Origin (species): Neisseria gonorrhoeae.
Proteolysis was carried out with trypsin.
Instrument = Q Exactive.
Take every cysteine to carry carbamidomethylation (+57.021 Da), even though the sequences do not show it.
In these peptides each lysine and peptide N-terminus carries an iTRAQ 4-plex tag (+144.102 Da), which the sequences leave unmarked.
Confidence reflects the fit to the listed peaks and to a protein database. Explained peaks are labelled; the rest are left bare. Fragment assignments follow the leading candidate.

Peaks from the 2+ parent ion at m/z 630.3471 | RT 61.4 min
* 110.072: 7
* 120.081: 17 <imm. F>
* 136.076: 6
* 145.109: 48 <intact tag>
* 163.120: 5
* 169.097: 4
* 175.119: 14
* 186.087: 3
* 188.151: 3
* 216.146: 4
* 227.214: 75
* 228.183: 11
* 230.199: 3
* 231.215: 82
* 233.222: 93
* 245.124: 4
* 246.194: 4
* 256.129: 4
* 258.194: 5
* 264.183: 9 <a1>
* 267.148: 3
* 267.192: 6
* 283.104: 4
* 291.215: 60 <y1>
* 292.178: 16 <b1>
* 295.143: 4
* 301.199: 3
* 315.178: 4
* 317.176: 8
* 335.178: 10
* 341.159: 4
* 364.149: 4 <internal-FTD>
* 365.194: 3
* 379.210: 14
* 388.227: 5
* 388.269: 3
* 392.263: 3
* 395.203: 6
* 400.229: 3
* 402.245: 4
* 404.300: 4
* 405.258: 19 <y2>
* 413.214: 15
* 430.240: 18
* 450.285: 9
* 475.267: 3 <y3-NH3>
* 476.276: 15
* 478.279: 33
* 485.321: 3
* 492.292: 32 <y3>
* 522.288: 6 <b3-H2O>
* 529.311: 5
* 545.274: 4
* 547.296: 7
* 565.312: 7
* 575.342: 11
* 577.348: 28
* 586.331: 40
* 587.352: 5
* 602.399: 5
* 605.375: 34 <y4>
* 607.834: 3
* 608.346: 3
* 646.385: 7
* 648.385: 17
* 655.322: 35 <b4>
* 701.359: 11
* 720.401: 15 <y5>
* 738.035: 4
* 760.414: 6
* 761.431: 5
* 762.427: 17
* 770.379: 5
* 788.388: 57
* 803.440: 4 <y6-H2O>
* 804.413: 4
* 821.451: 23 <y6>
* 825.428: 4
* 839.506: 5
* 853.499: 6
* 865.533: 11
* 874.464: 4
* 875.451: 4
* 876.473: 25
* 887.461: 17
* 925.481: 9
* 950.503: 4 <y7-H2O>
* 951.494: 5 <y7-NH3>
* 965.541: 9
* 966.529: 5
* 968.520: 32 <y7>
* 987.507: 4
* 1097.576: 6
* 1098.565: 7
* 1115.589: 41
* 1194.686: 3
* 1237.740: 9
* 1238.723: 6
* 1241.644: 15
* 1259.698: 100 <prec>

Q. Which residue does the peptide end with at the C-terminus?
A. Lysine, symbol K.

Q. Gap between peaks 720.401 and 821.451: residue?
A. It works out to 101.050, which fits threonine (T) (residue mass 101.048).

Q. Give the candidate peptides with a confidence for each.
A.
1) FFTDLSNK | 0.99